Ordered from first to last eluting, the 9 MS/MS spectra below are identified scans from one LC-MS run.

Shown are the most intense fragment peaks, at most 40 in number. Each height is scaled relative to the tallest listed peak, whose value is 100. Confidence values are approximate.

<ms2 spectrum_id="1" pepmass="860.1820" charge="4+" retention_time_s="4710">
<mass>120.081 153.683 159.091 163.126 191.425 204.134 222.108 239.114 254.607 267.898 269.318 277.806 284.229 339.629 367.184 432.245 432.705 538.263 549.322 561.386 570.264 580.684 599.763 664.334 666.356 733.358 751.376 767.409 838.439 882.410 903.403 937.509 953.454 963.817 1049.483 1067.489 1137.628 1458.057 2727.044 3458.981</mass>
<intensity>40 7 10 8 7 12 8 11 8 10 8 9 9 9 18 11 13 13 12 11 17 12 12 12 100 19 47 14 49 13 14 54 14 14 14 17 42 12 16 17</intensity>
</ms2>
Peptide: HTGPGTLSMANAGPNTNGSQFFITVVATPHLDGK (confidence 90%)
Molecular formula: C150H233N43O48S; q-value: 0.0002; Source protein: Peptidyl-prolyl cis-trans isomerase (THSYN_07305, A0A2K8U5B8)
Identified fragments: imm F (120.081), y2 (204.134), b2 (239.114), b8-H2O^2 (367.184), y4 (432.245), b9-H2O^2 (432.705), b7 (664.334), y6 (666.356), b8-H2O (733.358), b8 (751.376), y7 (767.409), y8 (838.439), b9 (882.410), y9 (937.509), b10 (953.454), b11-H2O (1049.483), b11 (1067.489), y11 (1137.628)

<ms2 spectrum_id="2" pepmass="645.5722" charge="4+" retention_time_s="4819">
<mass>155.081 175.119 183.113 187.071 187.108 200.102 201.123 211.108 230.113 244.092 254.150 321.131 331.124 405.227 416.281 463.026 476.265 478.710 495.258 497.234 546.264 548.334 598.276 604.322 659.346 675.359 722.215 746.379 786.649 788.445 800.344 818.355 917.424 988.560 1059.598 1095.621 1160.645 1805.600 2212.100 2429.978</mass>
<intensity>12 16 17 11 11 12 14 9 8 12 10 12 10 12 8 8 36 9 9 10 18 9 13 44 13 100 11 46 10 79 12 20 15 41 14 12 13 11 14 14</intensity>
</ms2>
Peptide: EVASQTSDVAGDGTTTATVLAQAMVR (confidence 90%)
Molecular formula: C105H179N31O42S; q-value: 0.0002; Source protein: Chaperonin GroEL (groEL, A0A2K8U353)
Identified fragments: y1 (175.119), int. AQ (200.102), a2 (201.123), b2-H2O (211.108), int. QT (230.113), int. AGD (244.092), int. GDGT (331.124), y3 (405.227), y4 (476.265), b5-H2O (497.234), y5 (604.322), y6 (675.359), y7 (788.445), b8-H2O (800.344), b8 (818.355), b9 (917.424), y9 (988.560), y10 (1059.598), y11 (1160.645)

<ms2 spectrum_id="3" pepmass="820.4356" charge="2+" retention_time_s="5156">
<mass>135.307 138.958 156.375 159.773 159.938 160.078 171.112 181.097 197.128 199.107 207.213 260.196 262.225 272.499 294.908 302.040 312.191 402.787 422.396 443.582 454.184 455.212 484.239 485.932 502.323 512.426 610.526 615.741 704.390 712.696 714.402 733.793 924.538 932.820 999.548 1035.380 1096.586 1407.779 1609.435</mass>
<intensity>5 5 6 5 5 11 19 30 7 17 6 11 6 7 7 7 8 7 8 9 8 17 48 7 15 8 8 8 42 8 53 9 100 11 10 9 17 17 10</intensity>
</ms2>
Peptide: MTPTLGDPIPDLELK (confidence 90%)
Molecular formula: C73H122N16O24S; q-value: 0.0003; Source protein: thioredoxin-dependent peroxiredoxin (THSYN_07415, A0A2K8U5G8)
Identified fragments: int. LG (171.112), int. TP-H2O (181.097), int. TP (199.107), y2 (260.196), int. PTL (312.191), int. PDLE (455.212), int. PTLGD (484.239), y4 (502.323), y13^2 (704.390), y6 (714.402), y8 (924.538), y10 (1096.586), y13 (1407.779)

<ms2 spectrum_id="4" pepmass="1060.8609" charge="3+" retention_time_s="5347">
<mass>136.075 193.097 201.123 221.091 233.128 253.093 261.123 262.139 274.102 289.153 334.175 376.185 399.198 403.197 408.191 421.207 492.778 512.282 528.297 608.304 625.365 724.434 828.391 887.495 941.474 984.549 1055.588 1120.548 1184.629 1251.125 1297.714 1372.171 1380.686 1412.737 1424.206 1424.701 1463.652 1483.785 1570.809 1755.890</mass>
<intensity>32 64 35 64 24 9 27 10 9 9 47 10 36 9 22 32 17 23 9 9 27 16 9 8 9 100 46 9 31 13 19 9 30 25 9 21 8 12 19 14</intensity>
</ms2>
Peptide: GYLSPYFINNQQGQSADLEAPYVLLHDK (confidence 99%)
Molecular formula: C145H214N36O45; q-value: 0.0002; Source protein: Chaperonin GroEL (groEL, A0A2K8U353)
Identified fragments: imm Y (136.075), a2 (193.097), int. LS (201.123), b2 (221.091), int. PY-CO (233.128), int. HD (253.093), int. PY (261.123), y2 (262.139), int. SAD (274.102), b3 (334.175), y3 (399.198), b4-H2O (403.197), int. PYF (408.191), b4 (421.207), y8^2 (492.778), y4 (512.282), y9^2 (528.297), y5 (625.365), y6 (724.434), b7 (828.391), y7 (887.495), b8 (941.474), y8 (984.549), y9 (1055.588), y20^2 (1120.548), y10 (1184.629), y11 (1297.714), y24-NH3^2 (1372.171), y24^2 (1380.686), y12 (1412.737), y25^2 (1424.206), y25^2 isotope (1424.701), y13 (1483.785), y14 (1570.809), y16 (1755.890)

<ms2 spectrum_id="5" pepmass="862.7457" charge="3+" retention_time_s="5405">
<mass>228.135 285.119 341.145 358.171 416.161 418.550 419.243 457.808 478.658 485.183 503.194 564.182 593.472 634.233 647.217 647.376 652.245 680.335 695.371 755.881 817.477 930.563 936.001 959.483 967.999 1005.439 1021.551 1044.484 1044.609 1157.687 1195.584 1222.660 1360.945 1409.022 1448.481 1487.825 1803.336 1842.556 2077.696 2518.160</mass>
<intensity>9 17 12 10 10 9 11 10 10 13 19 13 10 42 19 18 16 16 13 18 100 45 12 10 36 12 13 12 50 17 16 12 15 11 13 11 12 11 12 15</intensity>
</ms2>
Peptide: SGSAMSMPGM(ox)M(ox)DTILNLGLNATTLK (confidence 90%)
Molecular formula: C106H184N28O38S4; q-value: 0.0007; Source protein: Pyruvate, phosphate dikinase (THSYN_04510, A0A2K8U4G1)
Identified fragments: int. LN (228.135), b4-H2O (285.119), b5-H2O (416.161), b6-H2O (503.194), int. PGM(ox)M(ox)D (564.182), b7-H2O (634.233), y6 (647.376), b7 (652.245), y8 (817.477), y9 (930.563), y18-CH4SO^2 (936.001), y18-NH3^2 (959.483), y18^2 (967.999), y10 (1044.609), y11 (1157.687)

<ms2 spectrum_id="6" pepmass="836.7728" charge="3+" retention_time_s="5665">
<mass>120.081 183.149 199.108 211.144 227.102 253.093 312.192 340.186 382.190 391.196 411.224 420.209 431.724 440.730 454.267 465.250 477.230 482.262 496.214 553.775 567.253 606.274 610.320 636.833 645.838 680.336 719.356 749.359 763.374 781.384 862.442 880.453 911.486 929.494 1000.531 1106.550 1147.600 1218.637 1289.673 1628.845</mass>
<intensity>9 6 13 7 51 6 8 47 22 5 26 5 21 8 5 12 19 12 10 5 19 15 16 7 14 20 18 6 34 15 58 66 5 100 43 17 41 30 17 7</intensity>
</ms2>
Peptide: HDTAAALTVPELAAFAPLLEGTGDK (confidence 99%)
Molecular formula: C112H178N28O37; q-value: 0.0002; Source protein: Pyruvate dehydrogenase E1 component (THSYN_01165, A0A2K8U295)
Identified fragments: imm F (120.081), int. PL-CO (183.149), int. PE-CO (199.108), int. PL (211.144), int. PE (227.102), b2 (253.093), int. PEL (340.186), b8-H2O^2 (382.190), b8^2 (391.196), int. PELA (411.224), y4 (420.209), b9-H2O^2 (431.724), b9^2 (440.730), y9^2 (465.250), y5 (477.230), int. PELAA (482.262), b5 (496.214), b11^2 (553.775), b6 (567.253), y6 (606.274), b12^2 (610.320), b13-H2O^2 (636.833), b13^2 (645.838), b7 (680.336), y7 (719.356), b8-H2O (763.374), b8 (781.384), b9-H2O (862.442), b9 (880.453), y9-H2O (911.486), y9 (929.494), y10 (1000.531), b11 (1106.550), y11 (1147.600), y12 (1218.637), y13 (1289.673), y16 (1628.845)

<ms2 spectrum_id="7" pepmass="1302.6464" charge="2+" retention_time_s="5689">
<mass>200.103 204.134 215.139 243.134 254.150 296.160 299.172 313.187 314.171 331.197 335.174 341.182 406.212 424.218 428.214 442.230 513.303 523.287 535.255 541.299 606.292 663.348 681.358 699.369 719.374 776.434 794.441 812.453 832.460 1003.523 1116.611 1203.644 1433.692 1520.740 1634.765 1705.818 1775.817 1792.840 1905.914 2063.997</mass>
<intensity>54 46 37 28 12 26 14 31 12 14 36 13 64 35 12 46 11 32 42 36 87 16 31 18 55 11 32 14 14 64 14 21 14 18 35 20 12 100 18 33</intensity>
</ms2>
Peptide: EIAQVGTISANSDDSIGNIIAEAMGK (confidence 99%)
Molecular formula: C108H182N30O42S; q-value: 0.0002; Source protein: Chaperonin GroEL (groEL, A0A2K8UEQ2)
Identified fragments: int. AQ (200.103), y2 (204.134), a2 (215.139), b2 (243.134), b3-H2O (296.160), int. AQV (299.172), int. IAQ (313.187), b3 (314.171), y3 (335.174), y4 (406.212), b4-H2O (424.218), b4 (442.230), a5 (513.303), b5-H2O (523.287), y5 (535.255), b5 (541.299), y6 (606.292), b7-H2O (681.358), b7 (699.369), y7 (719.374), b8-H2O (794.441), b8 (812.453), y8 (832.460), y10 (1003.523), y11 (1116.611), y12 (1203.644), y14 (1433.692), y15 (1520.740), y16 (1634.765), y17 (1705.818), y18-NH3 (1775.817), y18 (1792.840), y19 (1905.914), y21 (2063.997)

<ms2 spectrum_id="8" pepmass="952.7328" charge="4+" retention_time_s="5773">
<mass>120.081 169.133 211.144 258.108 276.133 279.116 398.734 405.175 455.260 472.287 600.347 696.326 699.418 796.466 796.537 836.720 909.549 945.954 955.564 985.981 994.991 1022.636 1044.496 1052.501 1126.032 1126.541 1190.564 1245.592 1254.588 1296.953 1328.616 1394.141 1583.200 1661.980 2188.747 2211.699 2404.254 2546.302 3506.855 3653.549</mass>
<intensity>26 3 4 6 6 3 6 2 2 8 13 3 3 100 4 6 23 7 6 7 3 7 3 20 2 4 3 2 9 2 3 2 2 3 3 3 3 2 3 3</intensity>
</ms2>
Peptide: LPVPMMNIINGGQHADNSVDFQEFMILPVGAPSIR (confidence 90%)
Molecular formula: C169H267N45O49S3; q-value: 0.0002; Source protein: Enolase (eno, A0A2K8UD82)
Identified fragments: imm F (120.081), b2 (211.144), int. QE (258.108), int. FQ (276.133), int. FM (279.116), y8^2 (398.734), int. FQE (405.175), y4-NH3 (455.260), y4 (472.287), y6 (600.347), y7 (699.418), y8 (796.466), y9 (909.549), b19-H2O^2 (985.981), b19^2 (994.991), y10 (1022.636), b20^2 (1052.501), b21^2 (1126.032), b21^2 isotope (1126.541), b23-H2O^2 (1245.592), b23^2 (1254.588)

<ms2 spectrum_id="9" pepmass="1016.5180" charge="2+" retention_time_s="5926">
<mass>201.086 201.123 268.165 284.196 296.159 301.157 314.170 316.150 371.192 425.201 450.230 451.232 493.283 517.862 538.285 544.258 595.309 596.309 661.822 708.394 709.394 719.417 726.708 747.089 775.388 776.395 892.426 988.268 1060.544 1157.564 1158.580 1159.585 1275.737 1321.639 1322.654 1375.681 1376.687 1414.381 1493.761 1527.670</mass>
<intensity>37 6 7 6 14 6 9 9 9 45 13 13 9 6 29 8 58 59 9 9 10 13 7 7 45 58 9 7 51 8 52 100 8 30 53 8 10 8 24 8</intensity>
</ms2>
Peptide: DLSEVLSEVPEDLGFAGVR (confidence 90%)
Molecular formula: C89H142N22O32; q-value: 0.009; Source protein: Glucans biosynthesis protein G (THSYN_12895, A0A2K8U856)
Identified fragments: a2 (201.123), b3 (316.150), b5 (544.258), y7 (719.417), y10 (1060.544), y13 (1375.681), y13 isotope (1376.687)

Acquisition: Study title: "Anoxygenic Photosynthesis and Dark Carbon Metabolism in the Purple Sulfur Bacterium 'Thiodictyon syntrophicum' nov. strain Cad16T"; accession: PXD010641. Sample: Candidatus Thiodictyon syntrophicum str. Cad16. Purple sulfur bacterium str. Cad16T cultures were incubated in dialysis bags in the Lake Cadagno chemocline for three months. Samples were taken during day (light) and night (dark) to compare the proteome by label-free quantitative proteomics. Recorded for this sample: strain: Cad16T; genome: GCA_002813775.1; material: cells from in situ dialysis bag culture; medium: autotrophic Pfennig's medium II; setting: Lake Cadagno chemocline, in situ. Protein cleavage by trypsin. MS/MS on Q Exactive, fragmentation by HCD.